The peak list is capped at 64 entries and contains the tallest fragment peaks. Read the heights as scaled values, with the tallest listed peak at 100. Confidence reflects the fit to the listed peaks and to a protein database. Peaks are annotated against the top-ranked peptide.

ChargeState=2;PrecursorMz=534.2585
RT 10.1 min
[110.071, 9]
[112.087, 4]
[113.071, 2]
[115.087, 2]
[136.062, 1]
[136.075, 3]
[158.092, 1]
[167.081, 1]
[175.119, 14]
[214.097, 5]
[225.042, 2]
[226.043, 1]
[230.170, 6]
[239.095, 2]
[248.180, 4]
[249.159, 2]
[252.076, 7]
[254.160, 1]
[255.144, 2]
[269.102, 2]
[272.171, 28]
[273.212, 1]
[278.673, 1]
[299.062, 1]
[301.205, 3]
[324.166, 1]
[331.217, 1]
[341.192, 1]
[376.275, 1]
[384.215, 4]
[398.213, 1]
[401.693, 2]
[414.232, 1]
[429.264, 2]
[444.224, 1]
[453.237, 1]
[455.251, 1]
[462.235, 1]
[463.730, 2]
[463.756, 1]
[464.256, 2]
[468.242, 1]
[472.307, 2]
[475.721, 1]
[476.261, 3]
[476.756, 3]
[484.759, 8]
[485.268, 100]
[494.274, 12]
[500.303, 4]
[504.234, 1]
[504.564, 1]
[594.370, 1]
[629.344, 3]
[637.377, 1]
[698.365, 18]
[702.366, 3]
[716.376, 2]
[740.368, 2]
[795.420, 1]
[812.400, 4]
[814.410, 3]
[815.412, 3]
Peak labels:
112.09	imm(R-NH3)
158.09	y1-NH3
175.12	y1
230.17	cleaved tag
254.16	y2-H2O
255.14	y2-NH3
272.17	y2
273.21	a1
301.21	b1
341.19	y3-H3PO4
429.26	b2
472.31	a3
485.27	p-H3PO4 2+
500.30	b3
629.34	b4
698.37	b5-H3PO4
795.42	b6-H3PO4
Peptide matches:
1. (tmt)-AQAES(ph)PR	0.99
Modifications: a TMT 6/10/11-plex tag on the N-terminus and phosphorylation on S5
Chemical formula: C38[13C]4H72N12[15N]O17P
Monoisotopic mass: 1066.5011 Da
Precursor error: +1.2 ppm
Cleavages seen: 6 of 6
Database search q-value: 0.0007
Source protein: Chromobox homolog 6b (cbx6b, X1WBY5)
Protein's organism: Danio rerio
Stretches of unproven order: none

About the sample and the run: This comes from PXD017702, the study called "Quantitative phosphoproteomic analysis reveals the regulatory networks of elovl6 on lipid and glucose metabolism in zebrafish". The sample under study is from Danio rerio. Sample conditions: material: liver; extract: IMAC phosphopeptide enrichment; tmt mix: wild type and elovl6 knockout livers. Digested with trypsin. MS/MS on Q Exactive Plus, fragmentation by HCD.